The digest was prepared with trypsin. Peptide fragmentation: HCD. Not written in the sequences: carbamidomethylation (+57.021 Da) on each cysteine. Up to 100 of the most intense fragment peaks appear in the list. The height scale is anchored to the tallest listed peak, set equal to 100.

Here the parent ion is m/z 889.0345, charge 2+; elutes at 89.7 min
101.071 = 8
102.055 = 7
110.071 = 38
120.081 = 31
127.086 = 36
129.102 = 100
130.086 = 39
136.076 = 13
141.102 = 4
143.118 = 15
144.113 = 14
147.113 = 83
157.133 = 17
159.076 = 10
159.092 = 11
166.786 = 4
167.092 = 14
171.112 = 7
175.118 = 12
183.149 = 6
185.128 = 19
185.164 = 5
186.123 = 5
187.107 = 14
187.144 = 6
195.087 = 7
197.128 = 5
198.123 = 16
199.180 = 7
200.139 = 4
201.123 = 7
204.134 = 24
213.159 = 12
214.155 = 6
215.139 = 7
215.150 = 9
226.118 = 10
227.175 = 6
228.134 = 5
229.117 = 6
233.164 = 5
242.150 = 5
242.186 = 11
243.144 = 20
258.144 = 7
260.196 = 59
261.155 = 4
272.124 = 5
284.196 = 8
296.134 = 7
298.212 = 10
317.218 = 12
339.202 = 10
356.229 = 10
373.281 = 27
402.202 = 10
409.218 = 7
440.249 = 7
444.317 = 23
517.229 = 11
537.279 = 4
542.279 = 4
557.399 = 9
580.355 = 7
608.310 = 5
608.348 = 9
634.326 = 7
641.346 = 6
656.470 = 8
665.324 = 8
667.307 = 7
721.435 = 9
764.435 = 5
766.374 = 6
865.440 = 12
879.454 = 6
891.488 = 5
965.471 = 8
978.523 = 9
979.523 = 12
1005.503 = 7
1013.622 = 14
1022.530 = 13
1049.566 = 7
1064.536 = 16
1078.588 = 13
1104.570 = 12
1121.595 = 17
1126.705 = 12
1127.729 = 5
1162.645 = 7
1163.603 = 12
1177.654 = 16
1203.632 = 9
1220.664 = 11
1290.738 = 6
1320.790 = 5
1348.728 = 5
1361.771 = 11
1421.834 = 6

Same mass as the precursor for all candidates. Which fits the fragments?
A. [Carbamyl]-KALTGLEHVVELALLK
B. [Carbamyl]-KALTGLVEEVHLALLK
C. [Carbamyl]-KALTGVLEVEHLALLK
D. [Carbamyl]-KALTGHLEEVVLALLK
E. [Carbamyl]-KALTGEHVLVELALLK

It's D: [Carbamyl]-KALTGHLEEVVLALLK.

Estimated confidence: high, 99%
Explained peaks: 147.113 (y1), 260.196 (y2), 373.281 (y3), 444.317 (y4), 557.399 (y5), 656.470 (y6), 1013.622 (y9), 1126.705 (y10), 1320.790 (y12), 1421.834 (y13), 243.144 (b2), 356.229 (b3), 764.435 (b7), 1022.530 (b9), 1121.595 (b10), 1220.664 (b11), 129.102 (y1-H2O), 130.086 (y1-NH3), 242.186 (y2-H2O), 226.118 (b2-NH3), 339.202 (b3-NH3), 440.249 (b4-NH3), 634.326 (b6-NH3), 1005.503 (b9-NH3), 1104.570 (b10-NH3), 1203.632 (b11-NH3), 144.113 (a1), 215.150 (a2), 284.196 (internal VLA), 296.134 (internal TGH), 298.212 (internal LAL), 409.218 (internal LTGH), 102.055 (imm(E)), 110.071 (imm(H))